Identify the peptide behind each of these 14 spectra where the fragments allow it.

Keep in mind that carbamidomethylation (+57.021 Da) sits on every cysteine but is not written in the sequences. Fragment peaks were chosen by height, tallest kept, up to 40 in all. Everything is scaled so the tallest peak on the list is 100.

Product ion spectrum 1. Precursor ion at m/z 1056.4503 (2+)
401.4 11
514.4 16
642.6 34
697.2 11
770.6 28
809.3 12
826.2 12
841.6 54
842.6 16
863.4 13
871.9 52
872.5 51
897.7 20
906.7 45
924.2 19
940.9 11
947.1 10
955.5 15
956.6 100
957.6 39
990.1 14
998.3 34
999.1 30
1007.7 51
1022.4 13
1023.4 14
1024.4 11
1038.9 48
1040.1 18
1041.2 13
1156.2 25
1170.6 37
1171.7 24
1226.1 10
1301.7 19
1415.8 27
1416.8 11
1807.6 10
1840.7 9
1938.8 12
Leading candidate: DSS(+79.97)PDDNMDVDAQQLILR [0.95]
Fragment assignments: y8 = 956.6, y7 = 841.6, y15^2 = 871.9, parent-H3PO4^2 = 1007.7, y16-H3PO4^2 = 906.7, y8 13C = 957.6, y10 = 1170.6, y5 = 642.6, y17^2 = 999.1, y6 = 770.6, y12 = 1415.8, b10 = 1156.2, y10 13C = 1171.7, y11 = 1301.7, b8-H2O = 924.2, y4 = 514.4, y7 13C = 842.6, y16^2 = 955.5, y17-H2O^2 = 990.1, b6 = 697.2, y12 13C = 1416.8, y3 = 401.4, b16-NH3 = 1807.6

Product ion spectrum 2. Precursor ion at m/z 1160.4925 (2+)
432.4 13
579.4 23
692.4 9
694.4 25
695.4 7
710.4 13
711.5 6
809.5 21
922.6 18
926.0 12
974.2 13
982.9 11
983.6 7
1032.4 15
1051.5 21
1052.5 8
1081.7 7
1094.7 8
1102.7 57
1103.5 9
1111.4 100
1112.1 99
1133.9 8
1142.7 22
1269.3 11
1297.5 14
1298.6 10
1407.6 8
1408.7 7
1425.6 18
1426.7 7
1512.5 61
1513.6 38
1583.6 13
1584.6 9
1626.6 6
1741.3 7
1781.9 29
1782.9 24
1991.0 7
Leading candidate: ASVNS(+79.97)PTASQMDELDDFSIGR [0.98]
Fragment assignments: parent-H3PO4^2 = 1111.4, y13 = 1512.5, y13 13C = 1513.6, y16 = 1781.9, y6 = 694.4, y16 13C = 1782.9, y5 = 579.4, y7 = 809.5, y9 = 1051.5, y12 = 1425.6, y8 = 922.6, y11 = 1297.5, y14 = 1583.6, y4 = 432.4, b8-H3PO4 = 710.4, y17-H3PO4^2 = 926.0, y18-H3PO4^2 = 982.9, b12 = 1269.3, y11 13C = 1298.6, y14 13C = 1584.6, y9 13C = 1052.5, y12-H2O = 1407.6, y6 13C = 695.4, y19^2 = 1081.7, b19-H3PO4 = 1991.0, y12 13C = 1426.7, b15 = 1626.6, b8-H3PO4 13C = 711.5

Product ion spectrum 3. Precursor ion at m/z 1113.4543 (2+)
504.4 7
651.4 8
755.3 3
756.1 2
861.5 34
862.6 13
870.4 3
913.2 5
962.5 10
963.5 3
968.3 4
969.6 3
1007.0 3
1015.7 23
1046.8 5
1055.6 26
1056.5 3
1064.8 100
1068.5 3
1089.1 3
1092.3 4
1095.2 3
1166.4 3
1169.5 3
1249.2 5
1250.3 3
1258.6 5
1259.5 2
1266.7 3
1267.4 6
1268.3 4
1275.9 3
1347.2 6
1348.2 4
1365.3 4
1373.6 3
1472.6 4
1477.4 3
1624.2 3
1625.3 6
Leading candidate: WVDGS(+79.97)EVDS(+79.97)ETPLFSEIR [0.85] / WVDGS(+79.97)EVDSET(+79.97)PLFSEIR [0.05]
Fragment assignments, taking the likeliest candidate: parent-H3PO4^2 = 1064.8, y7 = 861.5, y7 13C = 862.6, y8 = 962.5, y5 = 651.4, y4 = 504.4, b11-H3PO4 = 1267.4, y10 = 1258.6, b8 = 968.3, b11 = 1365.3, b11-H3PO4 13C = 1268.3, y12 = 1472.6, b7-H3PO4 = 755.3, y11 = 1373.6, b8-H3PO4 = 870.4, y8 13C = 963.5, b10-H3PO4 = 1166.4, y10 13C = 1259.5, b7-H3PO4 13C = 756.1

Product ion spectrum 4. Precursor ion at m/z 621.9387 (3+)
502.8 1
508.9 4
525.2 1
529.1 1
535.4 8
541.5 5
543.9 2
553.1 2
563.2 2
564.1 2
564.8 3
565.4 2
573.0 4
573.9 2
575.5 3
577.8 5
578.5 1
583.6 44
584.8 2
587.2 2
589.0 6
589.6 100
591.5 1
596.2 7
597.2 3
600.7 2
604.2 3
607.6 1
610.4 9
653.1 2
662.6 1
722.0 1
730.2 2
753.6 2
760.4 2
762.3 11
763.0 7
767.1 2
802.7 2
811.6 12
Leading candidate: LESNEHSLGHS(+79.97)PSFSR [0.60] / LESNEHSLGHSPS(+79.97)FSR [0.25] / other [0.15]
Fragment assignments, taking the likeliest candidate: parent-H3PO4^3 = 589.6, y14^2 = 811.6, y14-H3PO4^2 = 762.3, y10^2 = 577.8

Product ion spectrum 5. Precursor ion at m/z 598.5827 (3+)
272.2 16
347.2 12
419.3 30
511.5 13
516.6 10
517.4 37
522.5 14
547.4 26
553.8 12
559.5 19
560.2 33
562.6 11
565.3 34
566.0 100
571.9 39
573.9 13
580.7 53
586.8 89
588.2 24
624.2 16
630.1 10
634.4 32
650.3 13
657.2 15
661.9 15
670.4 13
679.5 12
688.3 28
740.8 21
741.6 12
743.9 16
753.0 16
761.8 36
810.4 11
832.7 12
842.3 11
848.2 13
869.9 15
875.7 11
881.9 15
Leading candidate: RSSEESTSS(+79.97)ESGAFPR [0.30] / RSSEESTS(+79.97)SESGAFPR [0.25] / RSSEES(+79.97)TSSESGAFPR [0.15] / RSSEEST(+79.97)SSESGAFPR [0.10] / other [0.20]
Fragment assignments, taking the likeliest candidate: parent-H3PO4^3 = 566.0, b10^2 = 580.7, b10-H2O^2 = 571.9, b14^2 = 761.8, y10^2 = 560.2, y6 = 634.4, y3 = 419.3, b13^2 = 688.3, y5 = 547.4, b14-H2O^2 = 753.0, y2 = 272.2, b11^2 = 624.2, b13-H2O^2 = 679.5, b15^2 or y15-H2O^2 = 810.4, b9^2 = 516.6

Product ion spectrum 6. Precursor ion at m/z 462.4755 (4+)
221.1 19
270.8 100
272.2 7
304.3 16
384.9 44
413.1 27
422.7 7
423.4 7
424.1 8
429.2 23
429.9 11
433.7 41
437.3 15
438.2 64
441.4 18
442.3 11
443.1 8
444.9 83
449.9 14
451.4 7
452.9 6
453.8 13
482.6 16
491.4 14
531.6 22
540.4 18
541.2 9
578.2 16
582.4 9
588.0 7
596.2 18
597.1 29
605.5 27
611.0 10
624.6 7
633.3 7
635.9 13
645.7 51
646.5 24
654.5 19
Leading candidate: QRPTVS(+79.97)KSDLDVHER [0.70] / QRPTVSKS(+79.97)DLDVHER [0.20] / QRPT(+79.97)VSKSDLDVHER [0.05]
Fragment assignments, taking the likeliest candidate: y4^2 = 270.8, parent-H3PO4^4 = 438.2, y6^2 = 384.9, b10^2 = 597.1, b11-H3PO4^2 = 605.5, b11^2 = 654.5, y4 = 540.4, y3 = 441.4, y2 = 304.3, b9-H3PO4^2 = 491.4, b5 = 582.4, b10-H2O^2 = 588.0, y10^2 = 633.3, y10^3 = 422.7

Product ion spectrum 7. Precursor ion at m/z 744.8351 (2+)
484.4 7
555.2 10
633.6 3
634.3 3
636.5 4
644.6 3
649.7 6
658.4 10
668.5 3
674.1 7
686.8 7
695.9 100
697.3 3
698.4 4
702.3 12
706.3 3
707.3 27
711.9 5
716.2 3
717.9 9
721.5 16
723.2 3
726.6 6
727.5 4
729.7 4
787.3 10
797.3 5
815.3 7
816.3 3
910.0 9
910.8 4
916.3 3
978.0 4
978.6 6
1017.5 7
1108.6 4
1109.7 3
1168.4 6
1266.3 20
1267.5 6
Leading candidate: ELTQTELGS(+79.97)GGLFG [0.90]
Fragment assignments: parent-H3PO4^2 = 695.9, b12 = 1266.3, b6 = 702.3, b5-H2O = 555.2, y8 = 787.3, y10 = 1017.5, b7 = 815.3, b12-H3PO4 = 1168.4, b12 13C = 1267.5, b7-H2O = 797.3, y9 = 916.3, b7 13C = 816.3

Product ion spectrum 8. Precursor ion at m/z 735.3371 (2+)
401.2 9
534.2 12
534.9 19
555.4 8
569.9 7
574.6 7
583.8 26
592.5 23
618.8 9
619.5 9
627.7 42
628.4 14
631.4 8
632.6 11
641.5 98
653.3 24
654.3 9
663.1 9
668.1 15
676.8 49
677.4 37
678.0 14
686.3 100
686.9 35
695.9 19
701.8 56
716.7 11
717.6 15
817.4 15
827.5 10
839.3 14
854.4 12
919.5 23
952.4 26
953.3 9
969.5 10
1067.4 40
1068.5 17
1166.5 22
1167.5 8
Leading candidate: KKS(+79.97)NDWLDVDAV [0.99]
Fragment assignments: parent-H3PO4^2 = 686.3, b10^2 = 641.5, b11^2 = 676.8, b11-H3PO4^2 = 627.7, b8 = 1067.4, b9^2 = 583.8, b7 = 952.4, b5 = 653.3, b10-H3PO4^2 = 592.5, b9 = 1166.5, b9-H3PO4^2 = 534.9, y7 = 817.4, b6 = 839.3, b8^2 = 534.2, b7-H3PO4 = 854.4, b8-H3PO4 = 969.5, b7 13C = 953.3, b5 13C = 654.3, b9 13C = 1167.5, y6 = 631.4, b5-H3PO4 = 555.4

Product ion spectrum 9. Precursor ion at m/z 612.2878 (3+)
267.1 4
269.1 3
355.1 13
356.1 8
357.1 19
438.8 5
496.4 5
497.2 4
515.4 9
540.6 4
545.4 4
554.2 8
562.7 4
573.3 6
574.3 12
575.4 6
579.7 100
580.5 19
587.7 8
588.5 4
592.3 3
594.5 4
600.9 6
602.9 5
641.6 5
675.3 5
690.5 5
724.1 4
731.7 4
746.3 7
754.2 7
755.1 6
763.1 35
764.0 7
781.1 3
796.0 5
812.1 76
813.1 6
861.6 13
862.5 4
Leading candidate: LVDKHAET(+79.97)DDELLEK [0.99]
Fragment assignments: parent-H3PO4^3 = 579.7, y13^2 = 812.1, y13-H3PO4^2 = 763.1, y14^2 or y7 = 861.6, b10-H3PO4^2 = 554.2, y6 = 746.3, b10^2 = 602.9, b8-H3PO4^2 = 438.8, b14-H3PO4^2 = 796.0, b9-H3PO4^2 = 496.4, y11^2 = 690.5, b9^2 = 545.4

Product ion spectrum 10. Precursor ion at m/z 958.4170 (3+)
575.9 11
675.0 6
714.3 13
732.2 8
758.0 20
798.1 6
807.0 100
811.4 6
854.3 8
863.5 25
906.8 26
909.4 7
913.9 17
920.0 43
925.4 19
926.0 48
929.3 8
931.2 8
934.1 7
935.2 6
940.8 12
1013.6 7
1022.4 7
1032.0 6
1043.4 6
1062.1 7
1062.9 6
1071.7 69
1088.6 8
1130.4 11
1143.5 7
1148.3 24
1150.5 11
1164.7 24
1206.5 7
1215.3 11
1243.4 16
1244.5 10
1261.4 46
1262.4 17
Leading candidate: NSQDTWSQGGSLPS(+79.97)PTPNQITT(+79.97)PTAK [0.55] / NSQDTWSQGGSLPS(+79.97)PTPNQITTPT(+79.97)AK [0.15] / NSQDTWSQGGSLPSPT(+79.97)PNQITT(+79.97)PTAK [0.10] / other [0.20]
Fragment assignments, taking the likeliest candidate: y14^2 = 807.0, y20^2 = 1071.7, parent-H3PO4^3 = 926.0, b12 = 1261.4, y16^2 = 906.8, y15^2 = 863.5, y21^2 = 1164.7, b11 = 1148.3, y14-H3PO4^2 or y13^2 = 758.0, b12 13C = 1262.4, b12-H2O = 1243.4, b14-H3PO4^2 or b6-H2O = 714.3, y22^2 = 1215.3, y10^2 = 575.9, y10 = 1150.5, b8-H2O = 929.3, b20^2 = 1088.6, b6 = 732.2, y20-H3PO4^2 = 1022.4, y7 = 811.4, b10-H2O = 1043.4, b19^2 = 1032.0, y12^2 = 675.0

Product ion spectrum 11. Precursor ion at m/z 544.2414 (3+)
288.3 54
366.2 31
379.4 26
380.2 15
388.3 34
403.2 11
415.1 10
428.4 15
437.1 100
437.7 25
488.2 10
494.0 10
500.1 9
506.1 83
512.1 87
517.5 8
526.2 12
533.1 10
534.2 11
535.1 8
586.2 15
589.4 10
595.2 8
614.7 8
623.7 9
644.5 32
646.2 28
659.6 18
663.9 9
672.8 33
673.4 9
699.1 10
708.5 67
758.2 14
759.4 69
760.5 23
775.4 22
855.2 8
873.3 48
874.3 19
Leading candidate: TDWDKEVEKASS(+79.97)R [0.50] / TDWDKEVEKAS(+79.97)SR [0.40]
Fragment assignments, taking the likeliest candidate: parent-H3PO4^3 = 512.1, b6^2 = 388.3, b5 = 646.2, y6^2 or b6-H2O^2 = 379.4, b7^2 = 437.7, b6 = 775.4, b3 = 403.2, y4 = 500.1, y10^2 = 614.7

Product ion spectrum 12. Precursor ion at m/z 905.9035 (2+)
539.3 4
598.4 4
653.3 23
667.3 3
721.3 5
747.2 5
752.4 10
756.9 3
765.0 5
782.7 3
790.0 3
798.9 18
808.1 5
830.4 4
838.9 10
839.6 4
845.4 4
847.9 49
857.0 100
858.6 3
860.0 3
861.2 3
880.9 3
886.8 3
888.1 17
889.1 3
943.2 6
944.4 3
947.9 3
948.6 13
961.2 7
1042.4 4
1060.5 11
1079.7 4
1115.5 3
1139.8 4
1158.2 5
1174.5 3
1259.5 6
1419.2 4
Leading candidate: LSALS(+79.97)GSS(+79.97)PVVNFGTSK [0.80] / LS(+79.97)ALSGSS(+79.97)PVVNFGTSK [0.10]
Fragment assignments, taking the likeliest candidate: parent-H3PO4^2 = 857.0, y6 = 653.3, y9 = 948.6, b11-H3PO4 = 1060.5, y7 = 752.4, b10-H3PO4 = 961.2, y12 = 1259.5, y14-H3PO4^2 = 721.3, y5 = 539.3, b8-H2O = 845.4, b7-H3PO4 = 598.4, y15-H3PO4^2 = 756.9, b12-H3PO4 = 1174.5, y10 = 1115.5

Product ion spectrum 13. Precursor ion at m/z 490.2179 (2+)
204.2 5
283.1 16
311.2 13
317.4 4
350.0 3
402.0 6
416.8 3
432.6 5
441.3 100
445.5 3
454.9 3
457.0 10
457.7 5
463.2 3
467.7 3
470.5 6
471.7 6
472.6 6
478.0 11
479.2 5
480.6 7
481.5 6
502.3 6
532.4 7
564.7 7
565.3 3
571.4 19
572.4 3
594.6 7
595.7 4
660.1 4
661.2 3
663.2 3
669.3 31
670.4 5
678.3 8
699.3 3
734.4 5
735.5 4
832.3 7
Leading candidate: FYS(+79.97)GQLGK [0.99]
Fragment assignments: parent-H3PO4^2 = 441.3, y6 = 669.3, y6-H3PO4 = 571.4, a2 = 283.1, b2 = 311.2, b3 = 478.0, b6-H3PO4 = 678.3, y7 = 832.3, y5 = 502.3, y7-H3PO4 = 734.4, y2 = 204.2, y6 13C = 670.4, y3 = 317.4, b5-H3PO4 = 565.3, y7^2 = 416.8, b5 = 663.2, y6-H3PO4 13C = 572.4

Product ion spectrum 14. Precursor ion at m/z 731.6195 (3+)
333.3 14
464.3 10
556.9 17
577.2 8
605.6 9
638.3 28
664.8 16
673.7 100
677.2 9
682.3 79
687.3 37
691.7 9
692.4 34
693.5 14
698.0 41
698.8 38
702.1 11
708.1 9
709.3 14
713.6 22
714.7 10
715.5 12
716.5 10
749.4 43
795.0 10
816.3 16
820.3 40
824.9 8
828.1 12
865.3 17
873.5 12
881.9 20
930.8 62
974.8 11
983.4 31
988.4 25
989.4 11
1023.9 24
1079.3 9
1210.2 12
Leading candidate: HS(+79.97)NSVDAGCAMYAGDIMDAK [0.55] / HSNS(+79.97)VDAGCAMYAGDIMDAK [0.45]
Fragment assignments, taking the likeliest candidate: y12^2 or b13-H3PO4^2 = 673.7, b17^2 = 930.8, y7 = 749.4, y8 = 820.3, b12^2 = 687.3, y6 = 692.4, y9 = 983.4, b12-H3PO4^2 = 638.3, b18^2 = 988.4, b19^2 = 1023.9, b17-H3PO4^2 = 881.9, b11-H3PO4^2 = 556.9, b16^2 = 865.3, b16-H3PO4^2 = 816.3, y3 = 333.3, y6 13C = 693.5, b11 = 1210.2, y13^2 or b6-H2O = 702.1, b19-H3PO4^2 = 974.8, y15^2 = 795.0, y4 = 464.3, b10 = 1079.3, b11^2 = 605.6, y5 or a5 = 577.2

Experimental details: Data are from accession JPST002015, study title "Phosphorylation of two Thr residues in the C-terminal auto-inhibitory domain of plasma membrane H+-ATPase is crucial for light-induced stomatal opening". Derived from Arabidopsis thaliana. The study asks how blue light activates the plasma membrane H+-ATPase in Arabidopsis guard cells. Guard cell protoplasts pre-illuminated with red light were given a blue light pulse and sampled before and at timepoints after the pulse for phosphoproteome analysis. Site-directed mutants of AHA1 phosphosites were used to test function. Protease used: trypsin. The experiment used LTQ Orbitrap as its mass spectrometer. Fragment masses are of low resolution, good to about 0.5 m/z.